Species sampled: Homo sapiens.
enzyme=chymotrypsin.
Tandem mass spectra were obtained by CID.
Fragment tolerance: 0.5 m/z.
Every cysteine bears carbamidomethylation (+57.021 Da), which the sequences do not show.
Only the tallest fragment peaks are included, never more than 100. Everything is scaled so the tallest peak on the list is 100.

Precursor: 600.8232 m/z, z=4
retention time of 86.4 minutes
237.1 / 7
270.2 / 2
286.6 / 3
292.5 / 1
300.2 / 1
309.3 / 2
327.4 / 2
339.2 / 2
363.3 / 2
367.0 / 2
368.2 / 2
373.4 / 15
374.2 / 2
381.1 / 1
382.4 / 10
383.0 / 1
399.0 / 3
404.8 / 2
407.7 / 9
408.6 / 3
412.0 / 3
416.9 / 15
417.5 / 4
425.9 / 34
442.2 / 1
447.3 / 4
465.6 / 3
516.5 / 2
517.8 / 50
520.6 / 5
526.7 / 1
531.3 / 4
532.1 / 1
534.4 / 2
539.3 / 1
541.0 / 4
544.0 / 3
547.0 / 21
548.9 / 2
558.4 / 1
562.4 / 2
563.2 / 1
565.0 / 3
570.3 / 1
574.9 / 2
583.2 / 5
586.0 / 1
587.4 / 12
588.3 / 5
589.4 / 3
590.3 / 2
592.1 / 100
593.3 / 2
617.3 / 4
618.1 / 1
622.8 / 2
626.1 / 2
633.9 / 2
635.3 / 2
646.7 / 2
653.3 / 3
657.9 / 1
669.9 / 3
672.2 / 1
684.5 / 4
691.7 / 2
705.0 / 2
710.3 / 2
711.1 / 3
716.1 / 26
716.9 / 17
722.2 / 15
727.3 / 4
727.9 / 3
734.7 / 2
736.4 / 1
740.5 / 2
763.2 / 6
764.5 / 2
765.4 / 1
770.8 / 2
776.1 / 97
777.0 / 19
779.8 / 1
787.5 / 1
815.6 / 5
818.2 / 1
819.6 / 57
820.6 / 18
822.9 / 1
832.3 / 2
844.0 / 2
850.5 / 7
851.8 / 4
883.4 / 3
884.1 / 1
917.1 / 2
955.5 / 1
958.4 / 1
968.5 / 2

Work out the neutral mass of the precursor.
2399.264 Da = 4 × (m/z − 1.00728).

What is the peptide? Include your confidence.
VHPISTQSPDLEPILRHGIQY, probability 99%

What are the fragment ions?
b2 at 237.1 | b7^2 at 382.4 | b8-H2O^2 at 416.9 | b8^2 at 425.9 | b4 at 447.3 | y13^3 at 517.8 | y14^3 at 547.0 | y11^2 at 669.9 | y19-H2O^3 at 716.1 | y19^3 at 722.2 | b7 at 763.2 | y13^2 at 776.1 | y14^2 at 819.6 | b8 at 850.5

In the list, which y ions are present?
y11, y13, y14 and y19.

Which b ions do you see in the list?
b2, b4, b7 and b8.

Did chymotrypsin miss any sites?
Yes; the enzyme missed 2, after L11 and L15.

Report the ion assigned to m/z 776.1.
m/z 776.1 is due to y13^2, that is, the last 13 residues (PDLEPILRHGIQY), charge 2+.